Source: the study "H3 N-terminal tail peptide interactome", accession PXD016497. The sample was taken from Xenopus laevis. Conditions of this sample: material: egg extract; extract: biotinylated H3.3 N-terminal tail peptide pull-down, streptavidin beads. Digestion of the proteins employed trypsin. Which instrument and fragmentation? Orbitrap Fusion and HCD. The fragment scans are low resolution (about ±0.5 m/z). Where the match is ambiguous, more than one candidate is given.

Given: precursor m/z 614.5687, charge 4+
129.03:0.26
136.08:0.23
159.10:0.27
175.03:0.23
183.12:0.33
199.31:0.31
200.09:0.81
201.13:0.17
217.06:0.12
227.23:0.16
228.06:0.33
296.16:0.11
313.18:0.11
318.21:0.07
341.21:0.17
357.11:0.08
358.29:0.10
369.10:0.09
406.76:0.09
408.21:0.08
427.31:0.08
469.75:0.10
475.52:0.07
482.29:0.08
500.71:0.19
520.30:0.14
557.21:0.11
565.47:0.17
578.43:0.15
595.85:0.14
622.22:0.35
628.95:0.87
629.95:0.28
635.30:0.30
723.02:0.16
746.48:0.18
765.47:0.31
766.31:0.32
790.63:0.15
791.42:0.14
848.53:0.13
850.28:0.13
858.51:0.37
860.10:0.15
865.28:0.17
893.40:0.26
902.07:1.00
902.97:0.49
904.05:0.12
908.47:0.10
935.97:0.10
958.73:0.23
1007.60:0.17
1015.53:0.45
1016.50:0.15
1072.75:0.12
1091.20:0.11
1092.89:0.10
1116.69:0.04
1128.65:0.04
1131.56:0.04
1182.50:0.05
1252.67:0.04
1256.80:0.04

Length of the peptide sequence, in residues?
22 residues.

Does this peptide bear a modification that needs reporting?
No modification to report.

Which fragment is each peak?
{"159.10": "imm. W", "175.03": "y1", "183.12": "b2-NH3", "200.09": "b2", "296.16": "b3-NH3", "313.18": "b3", "369.10": "y7 2+", "408.21": "b4-H2O", "482.29": "y9 2+", "565.47": "y5", "622.22": "y6", "628.95": "y11 2+", "635.30": "b6-H2O", "765.47": "y14 2+", "850.28": "y8", "858.51": "y15 2+", "860.10": "b15 2+", "902.07": "y16 2+", "908.47": "b8-H2O or b16-H2O 2+", "958.73": "y17 2+", "1015.53": "y18 2+", "1128.65": "y20 2+", "1182.50": "b11-NH3", "1256.80": "y11"}

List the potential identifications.
  AQIINISWSADHRIIDGATMSR | 99%